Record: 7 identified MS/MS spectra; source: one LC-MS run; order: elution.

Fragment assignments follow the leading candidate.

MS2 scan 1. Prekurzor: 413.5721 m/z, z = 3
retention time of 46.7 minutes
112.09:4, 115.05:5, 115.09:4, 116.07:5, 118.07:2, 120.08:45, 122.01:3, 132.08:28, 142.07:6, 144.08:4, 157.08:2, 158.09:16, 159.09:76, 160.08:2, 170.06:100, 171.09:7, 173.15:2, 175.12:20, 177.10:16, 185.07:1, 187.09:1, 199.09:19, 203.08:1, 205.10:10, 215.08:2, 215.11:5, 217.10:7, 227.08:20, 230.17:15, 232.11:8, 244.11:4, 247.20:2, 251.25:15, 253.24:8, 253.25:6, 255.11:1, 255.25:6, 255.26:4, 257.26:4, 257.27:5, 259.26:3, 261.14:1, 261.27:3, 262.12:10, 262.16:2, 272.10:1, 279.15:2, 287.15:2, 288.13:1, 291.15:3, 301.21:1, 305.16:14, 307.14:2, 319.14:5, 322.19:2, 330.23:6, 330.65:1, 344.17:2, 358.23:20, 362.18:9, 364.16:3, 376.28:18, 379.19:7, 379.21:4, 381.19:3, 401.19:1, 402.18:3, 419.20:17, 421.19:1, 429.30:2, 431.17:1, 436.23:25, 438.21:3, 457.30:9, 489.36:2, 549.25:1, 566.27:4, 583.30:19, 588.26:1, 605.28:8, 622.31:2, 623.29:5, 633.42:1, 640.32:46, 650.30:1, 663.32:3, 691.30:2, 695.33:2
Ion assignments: 230.17 -> cleaved tag; 330.23 -> a1; 358.23 -> b1; 376.28 -> y1; 429.30 -> a2; 457.30 -> b2; 489.36 -> y2; 633.42 -> y4; 663.32 -> b4
Best hit: [+229.1629]-QVC[+45.9877]GSLK[+229.1629]
Match confidence: 0.90

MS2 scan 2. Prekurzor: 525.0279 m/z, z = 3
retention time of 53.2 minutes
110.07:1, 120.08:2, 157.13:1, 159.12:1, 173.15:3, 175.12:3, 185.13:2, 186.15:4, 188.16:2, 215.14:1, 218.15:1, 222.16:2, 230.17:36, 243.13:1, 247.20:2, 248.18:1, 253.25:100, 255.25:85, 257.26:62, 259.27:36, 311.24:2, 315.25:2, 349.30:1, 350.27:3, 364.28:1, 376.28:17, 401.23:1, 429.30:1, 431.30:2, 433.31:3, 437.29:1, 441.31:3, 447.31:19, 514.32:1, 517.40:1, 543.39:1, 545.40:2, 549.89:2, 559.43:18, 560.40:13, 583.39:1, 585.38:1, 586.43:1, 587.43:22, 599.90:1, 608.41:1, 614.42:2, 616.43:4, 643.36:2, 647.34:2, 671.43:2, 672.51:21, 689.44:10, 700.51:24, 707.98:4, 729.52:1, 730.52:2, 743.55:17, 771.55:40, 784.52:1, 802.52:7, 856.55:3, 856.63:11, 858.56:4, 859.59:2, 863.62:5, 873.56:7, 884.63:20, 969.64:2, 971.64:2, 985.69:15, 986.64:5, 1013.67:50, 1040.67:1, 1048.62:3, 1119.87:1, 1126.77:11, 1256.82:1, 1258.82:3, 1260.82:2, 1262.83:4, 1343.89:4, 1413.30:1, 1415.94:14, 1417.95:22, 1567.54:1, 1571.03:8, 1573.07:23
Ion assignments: 230.17 -> cleaved tag; 376.28 -> y1; 429.30 -> y2-H2O; 437.29 -> y6 2+; 447.31 -> y2; 559.43 -> a1; 560.40 -> y3; 587.43 -> b1; 671.43 -> y4-H2O; 672.51 -> a2; 689.44 -> y4; 700.51 -> b2; 743.55 -> a3; 771.55 -> b3; 784.52 -> y5-H2O; 802.52 -> y5; 873.56 -> y6; 884.63 -> b4; 985.69 -> a5; 986.64 -> y7; 1013.67 -> b5; 1126.77 -> b6; 1573.07 -> precursor
Best hit: (+229.16)-K(+229.16)LALELAK(+229.16)
Match confidence: 0.99
Mass error: +2.3 ppm; Bond coverage: 7 of 7; Protein match: Protein DJ-1 B (KIW84_056706, A0A9D4X3Y5); Order taken from the database: none

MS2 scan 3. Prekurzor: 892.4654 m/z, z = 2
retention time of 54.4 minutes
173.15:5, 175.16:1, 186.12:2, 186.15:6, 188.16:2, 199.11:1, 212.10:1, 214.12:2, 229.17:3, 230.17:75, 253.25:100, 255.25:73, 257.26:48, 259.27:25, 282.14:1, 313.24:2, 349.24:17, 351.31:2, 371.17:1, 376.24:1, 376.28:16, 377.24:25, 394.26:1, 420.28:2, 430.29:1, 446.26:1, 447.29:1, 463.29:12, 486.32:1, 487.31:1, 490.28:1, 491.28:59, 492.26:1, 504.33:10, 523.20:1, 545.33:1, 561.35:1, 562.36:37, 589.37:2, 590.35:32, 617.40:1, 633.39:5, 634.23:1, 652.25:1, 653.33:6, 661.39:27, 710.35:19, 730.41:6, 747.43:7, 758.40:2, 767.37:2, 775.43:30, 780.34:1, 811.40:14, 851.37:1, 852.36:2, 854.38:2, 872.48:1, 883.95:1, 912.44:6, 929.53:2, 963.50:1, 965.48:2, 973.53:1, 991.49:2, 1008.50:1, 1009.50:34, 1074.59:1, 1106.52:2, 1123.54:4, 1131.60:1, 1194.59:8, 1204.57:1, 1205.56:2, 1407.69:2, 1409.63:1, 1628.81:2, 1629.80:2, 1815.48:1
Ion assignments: 186.12 -> NV-CO internal; 199.11 -> PT internal; 212.10 -> NP internal; 214.12 -> NV internal; 230.17 -> cleaved tag; 349.24 -> a1; 376.28 -> y1; 377.24 -> b1; 463.29 -> a2; 486.32 -> y2-H2O; 487.31 -> y2-NH3; 491.28 -> b2; 504.33 -> y2; 562.36 -> a3; 590.35 -> b3; 633.39 -> a4; 634.23 -> PTTGC[+45.9877]Q internal; 653.33 -> y3; 661.39 -> b4; 710.35 -> y4; 747.43 -> a5; 758.40 -> b5-NH3; 775.43 -> b5; 811.40 -> y5; 872.48 -> b6; 883.95 -> precursor-NH3 2+; 912.44 -> y6; 973.53 -> b7; 991.49 -> y7-H2O; 1009.50 -> y7; 1074.59 -> b8; 1106.52 -> y8-NH3; 1123.54 -> y8; 1131.60 -> b9; 1194.59 -> y9; 1407.69 -> y11
Best hit: [+229.1629]-FNVANPTTGC[+45.9877]QK[+229.1629]
Match confidence: 0.90

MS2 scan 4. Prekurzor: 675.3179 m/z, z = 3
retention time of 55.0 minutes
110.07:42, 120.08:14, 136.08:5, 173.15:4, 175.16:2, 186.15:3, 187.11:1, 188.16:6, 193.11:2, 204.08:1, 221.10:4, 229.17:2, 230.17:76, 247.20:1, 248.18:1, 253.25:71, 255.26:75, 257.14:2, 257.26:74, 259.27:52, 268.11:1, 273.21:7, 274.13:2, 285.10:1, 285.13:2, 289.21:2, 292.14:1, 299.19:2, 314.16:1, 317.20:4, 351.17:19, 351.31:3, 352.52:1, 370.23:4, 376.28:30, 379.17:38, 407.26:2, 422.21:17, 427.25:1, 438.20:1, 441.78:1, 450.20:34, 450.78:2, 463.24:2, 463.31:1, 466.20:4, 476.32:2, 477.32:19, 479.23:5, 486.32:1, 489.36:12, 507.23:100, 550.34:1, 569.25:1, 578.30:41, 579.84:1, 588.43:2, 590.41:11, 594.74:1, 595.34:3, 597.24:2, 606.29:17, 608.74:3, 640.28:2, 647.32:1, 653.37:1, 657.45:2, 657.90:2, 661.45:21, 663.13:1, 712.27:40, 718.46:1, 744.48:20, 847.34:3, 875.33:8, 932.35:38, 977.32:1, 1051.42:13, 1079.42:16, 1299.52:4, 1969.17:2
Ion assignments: 110.07 -> imm(H); 120.08 -> imm(F); 136.08 -> imm(Y); 230.17 -> cleaved tag; 289.21 -> a1; 317.20 -> b1; 376.28 -> y1; 438.20 -> a2; 466.20 -> b2; 477.32 -> y2; 569.25 -> a3; 590.41 -> y3; 597.24 -> b3; 608.74 -> b8 2+; 661.45 -> y4; 712.27 -> b4; 744.48 -> y5-CH4SO; 847.34 -> a5; 875.33 -> b5; 932.35 -> b6; 1051.42 -> a7; 1079.42 -> b7; 1299.52 -> b9-CH4SO
Best hit: [+229.1629]-SC[+45.9877]MDYGFHM[+15.9949]AITK[+229.1629]
Match confidence: 0.90

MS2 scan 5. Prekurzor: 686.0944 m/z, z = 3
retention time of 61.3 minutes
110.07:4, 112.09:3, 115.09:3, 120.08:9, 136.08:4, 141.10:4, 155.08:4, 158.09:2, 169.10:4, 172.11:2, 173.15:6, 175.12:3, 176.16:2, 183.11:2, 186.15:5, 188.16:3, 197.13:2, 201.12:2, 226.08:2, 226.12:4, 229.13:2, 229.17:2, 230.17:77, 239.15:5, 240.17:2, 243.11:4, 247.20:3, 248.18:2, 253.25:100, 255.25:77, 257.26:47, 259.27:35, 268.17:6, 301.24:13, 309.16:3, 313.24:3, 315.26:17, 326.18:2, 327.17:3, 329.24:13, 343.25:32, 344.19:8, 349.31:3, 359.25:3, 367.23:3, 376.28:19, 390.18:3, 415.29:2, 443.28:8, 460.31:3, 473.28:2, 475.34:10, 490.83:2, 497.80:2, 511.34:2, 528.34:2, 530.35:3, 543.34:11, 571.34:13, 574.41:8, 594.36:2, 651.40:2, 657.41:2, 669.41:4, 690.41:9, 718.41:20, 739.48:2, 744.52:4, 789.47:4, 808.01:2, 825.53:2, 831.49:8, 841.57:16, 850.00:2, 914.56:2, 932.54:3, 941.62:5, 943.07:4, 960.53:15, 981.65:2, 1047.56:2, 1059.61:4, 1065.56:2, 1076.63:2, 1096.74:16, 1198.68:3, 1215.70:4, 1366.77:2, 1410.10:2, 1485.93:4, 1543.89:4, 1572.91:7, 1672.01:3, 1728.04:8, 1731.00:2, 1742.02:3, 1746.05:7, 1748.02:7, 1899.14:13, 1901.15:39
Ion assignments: 112.09 -> imm(R-NH3); 120.08 -> imm(F); 230.17 -> cleaved tag; 268.17 -> PGI internal; 301.24 -> a1; 329.24 -> b1; 359.25 -> y1-NH3; 367.23 -> PGIV internal; 376.28 -> y1; 390.18 -> NQF internal; 415.29 -> a2; 443.28 -> b2; 475.34 -> y2; 490.83 -> y7-NH3 2+; 571.34 -> b3; 574.41 -> y3; 690.41 -> a4; 718.41 -> b4; 744.52 -> y5; 831.49 -> b5; 841.57 -> y6; 932.54 -> a6; 960.53 -> b6; 1059.61 -> b7; 1096.74 -> y8; 1198.68 -> b8-NH3; 1215.70 -> b8; 1485.93 -> y11; 1728.04 -> y13
Best hit: (+229.16)-VNQFIEVRPGIVVK(+229.16)
Match confidence: 0.99
Mass error: +0.2 ppm; Bond coverage: 12 of 13; Order taken from the database: G10-I11

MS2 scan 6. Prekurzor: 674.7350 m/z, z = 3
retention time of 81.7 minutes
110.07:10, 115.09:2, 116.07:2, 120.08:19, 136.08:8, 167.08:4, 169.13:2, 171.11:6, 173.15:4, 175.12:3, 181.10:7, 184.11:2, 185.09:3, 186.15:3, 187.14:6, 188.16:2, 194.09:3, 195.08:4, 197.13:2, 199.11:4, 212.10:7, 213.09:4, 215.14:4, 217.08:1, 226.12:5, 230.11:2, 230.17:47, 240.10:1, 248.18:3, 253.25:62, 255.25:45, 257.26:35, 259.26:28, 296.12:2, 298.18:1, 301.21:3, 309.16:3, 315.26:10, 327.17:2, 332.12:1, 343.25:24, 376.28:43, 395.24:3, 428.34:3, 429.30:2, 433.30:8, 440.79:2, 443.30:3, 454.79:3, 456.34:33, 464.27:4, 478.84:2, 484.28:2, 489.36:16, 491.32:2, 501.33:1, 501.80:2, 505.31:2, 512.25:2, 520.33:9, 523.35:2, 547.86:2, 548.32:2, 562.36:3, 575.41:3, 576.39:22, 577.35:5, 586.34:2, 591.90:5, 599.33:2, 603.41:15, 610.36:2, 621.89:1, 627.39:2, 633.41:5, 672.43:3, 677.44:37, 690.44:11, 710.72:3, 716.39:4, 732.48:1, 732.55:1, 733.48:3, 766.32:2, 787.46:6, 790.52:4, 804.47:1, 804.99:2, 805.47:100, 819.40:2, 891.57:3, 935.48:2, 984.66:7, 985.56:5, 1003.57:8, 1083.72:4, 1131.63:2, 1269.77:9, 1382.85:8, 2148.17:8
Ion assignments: 120.08 -> imm(F); 171.11 -> PT-CO internal; 181.10 -> PT-H2O internal; 185.09 -> DP-CO internal; 187.14 -> TL-CO internal; 197.13 -> TL-H2O internal; 199.11 -> PT internal; 212.10 -> TQ-H2O internal; 213.09 -> DP internal; 215.14 -> TL internal; 230.11 -> TQ internal; 230.17 -> cleaved tag; 309.16 -> PTQ-H2O internal; 315.26 -> a1; 327.17 -> PTQ internal; 343.25 -> b1; 376.28 -> y1; 428.34 -> a2; 456.34 -> b2; 489.36 -> y2; 575.41 -> a3; 576.39 -> y3; 603.41 -> b3; 672.43 -> b4-H2O; 677.44 -> y4; 690.44 -> b4; 787.46 -> b5-H2O; 790.52 -> y5; 805.47 -> b5; 891.57 -> y6; 985.56 -> b7-H2O; 1003.57 -> b7; 1131.63 -> b8
Best hit: (+229.16)-LIFSDPTQTLTSLK(+229.16)
Match confidence: 0.99
Mass error: +0.9 ppm; Bond coverage: 12 of 13; Protein match: TBCC domain-containing protein 1 (KIW84_032380, A0A9D5B257); Order taken from the database: P6-T7

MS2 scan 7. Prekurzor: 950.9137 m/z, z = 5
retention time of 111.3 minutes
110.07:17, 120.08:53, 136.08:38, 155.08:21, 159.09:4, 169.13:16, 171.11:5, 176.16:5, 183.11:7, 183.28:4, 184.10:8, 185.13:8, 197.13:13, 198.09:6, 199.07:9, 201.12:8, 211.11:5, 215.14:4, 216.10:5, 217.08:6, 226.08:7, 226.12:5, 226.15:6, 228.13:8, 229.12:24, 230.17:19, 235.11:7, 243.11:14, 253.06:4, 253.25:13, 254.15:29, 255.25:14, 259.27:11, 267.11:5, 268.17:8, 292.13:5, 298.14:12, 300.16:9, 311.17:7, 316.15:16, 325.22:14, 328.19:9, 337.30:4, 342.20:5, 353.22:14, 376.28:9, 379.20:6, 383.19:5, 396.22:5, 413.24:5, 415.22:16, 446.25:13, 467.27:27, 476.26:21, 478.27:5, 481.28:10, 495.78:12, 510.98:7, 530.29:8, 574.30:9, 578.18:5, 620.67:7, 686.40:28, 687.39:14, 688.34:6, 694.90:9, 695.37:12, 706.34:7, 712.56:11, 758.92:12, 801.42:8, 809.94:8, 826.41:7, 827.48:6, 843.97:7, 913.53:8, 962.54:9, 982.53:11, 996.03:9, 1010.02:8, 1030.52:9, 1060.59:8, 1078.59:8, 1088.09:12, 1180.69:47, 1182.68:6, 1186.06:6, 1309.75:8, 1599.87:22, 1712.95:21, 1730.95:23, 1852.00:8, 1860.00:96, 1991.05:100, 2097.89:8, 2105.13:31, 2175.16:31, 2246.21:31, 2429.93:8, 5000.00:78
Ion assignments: 120.08 -> imm(F); 230.17 -> cleaved tag; 254.15 -> PGV internal; 268.17 -> IPG internal; 342.20 -> IEV internal; 353.22 -> PGVV internal; 383.19 -> DPVA internal; 396.22 -> AVQP internal; 446.25 -> b2; 476.26 -> y4; 481.28 -> PGVVQ internal; 574.30 -> b3; 686.40 -> y6; 687.39 -> b4; 758.92 -> b9 2+; 913.53 -> y8; 996.03 -> b13 2+; 1030.52 -> b7; 1088.09 -> b15 2+; 1180.69 -> y11; 1599.87 -> b10-H2O; 1712.95 -> b11-H2O; 1730.95 -> b11; 1852.00 -> y33-H2O 2+; 1860.00 -> b12; 1991.05 -> b13; 2175.16 -> b15; 2246.21 -> b16
Best hit: (+229.16)-TDQIEVDK(+229.16)ETLEMLAALGMSEIPGVVQVDPVAVQPIPFGR
Match confidence: 0.90
Mass error: -1.2 ppm; Bond coverage: 14 of 39; Order taken from the database: T1-D2, E5-D7, K8-E9, T10-L11, L14-A15, L17-D29, P30-A32, V33-Q34, P35-I36, P37-R40

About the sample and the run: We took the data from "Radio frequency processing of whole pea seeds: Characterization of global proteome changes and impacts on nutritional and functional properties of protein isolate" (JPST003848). Organism: Lathyrus oleraceus subsp. oleraceus. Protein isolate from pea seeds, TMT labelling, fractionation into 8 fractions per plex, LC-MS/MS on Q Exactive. The sample: material: seed protein isolate. The enzyme used for digestion was trypsin. Source instrument: Q Exactive.